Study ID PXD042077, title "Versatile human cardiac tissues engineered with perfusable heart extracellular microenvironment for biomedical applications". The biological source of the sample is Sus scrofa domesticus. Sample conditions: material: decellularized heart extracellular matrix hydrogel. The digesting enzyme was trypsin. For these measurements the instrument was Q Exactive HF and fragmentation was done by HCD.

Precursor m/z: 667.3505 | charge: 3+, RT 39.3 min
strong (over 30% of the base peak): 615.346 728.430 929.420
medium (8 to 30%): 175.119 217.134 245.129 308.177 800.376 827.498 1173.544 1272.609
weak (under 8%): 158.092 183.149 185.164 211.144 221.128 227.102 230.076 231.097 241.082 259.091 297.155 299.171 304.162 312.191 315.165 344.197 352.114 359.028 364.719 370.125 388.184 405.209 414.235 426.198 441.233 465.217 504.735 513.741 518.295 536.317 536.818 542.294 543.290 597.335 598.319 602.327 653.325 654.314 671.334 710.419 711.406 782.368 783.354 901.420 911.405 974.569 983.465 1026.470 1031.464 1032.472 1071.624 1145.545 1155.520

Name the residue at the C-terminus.
R, arginine.

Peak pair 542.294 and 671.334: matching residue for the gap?
Peak-to-peak difference 129.040; matches glutamate (E), residue mass 129.043.

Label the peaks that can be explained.
175.119 (y1 +R), 304.162 (y2 +E), 405.209 (y3 +T), 518.295 (y4 +L), 615.346 (y5 +P), 308.177 (y5²⁺), 728.430 (y6 +L), 364.719 (y6²⁺), 827.498 (y7 +V), 974.569 (y8 +F), 1071.624 (y9 +P), 536.317 (y9²⁺), 315.165 (b3 +KGE), 414.235 (b4 +V), 542.294 (b5 +Q), 671.334 (b6 +E), 800.376 (b7 +E), 929.420 (b8 +E), 465.217 (b8²⁺), 1026.470 (b9 +P), 513.741 (b9²⁺), 1173.544 (b10 +F), 1272.609 (b11 +V), 158.092 (y1-NH3), 388.184 (y3-NH3), 597.335 (y5-H2O), 598.319 (y5-NH3), 299.171 (y5-H2O²⁺), 710.419 (y6-H2O), 711.406 (y6-NH3), 297.155 (b3-H2O), 653.325 (b6-H2O), 654.314 (b6-NH3), 782.368 (b7-H2O), 783.354 (b7-NH3), 911.405 (b8-H2O), 504.735 (b9-H2O²⁺), 1145.545 (a10), 183.149 (internal LP-CO), 211.144 (internal LP), 217.134 (internal PF-CO), 227.102 (internal EP), 231.097 (internal TE), 241.082 (internal EE-H2O), 245.129 (internal PF), 259.091 (internal EE), 312.191 (internal PLT), 344.197 (internal PFV), 441.233 (internal PLTE), 536.818 (y9²⁺+i)

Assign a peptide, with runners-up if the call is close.
KGEVQEEEPFVLPLTER (prob. 99%)

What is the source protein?
Titin (A0A480SN35), residues 9512 to 9528 (shared; other genes: 18).

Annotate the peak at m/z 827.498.
The peak at m/z 827.498 is y7: the last 7 residues (VLPLTER), charge 1+.

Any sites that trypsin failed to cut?
Yes, 1; the enzyme did not cut after K1.

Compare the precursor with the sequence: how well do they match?
From the calculated m/z, 667.3494, an error of +1.7 ppm follows.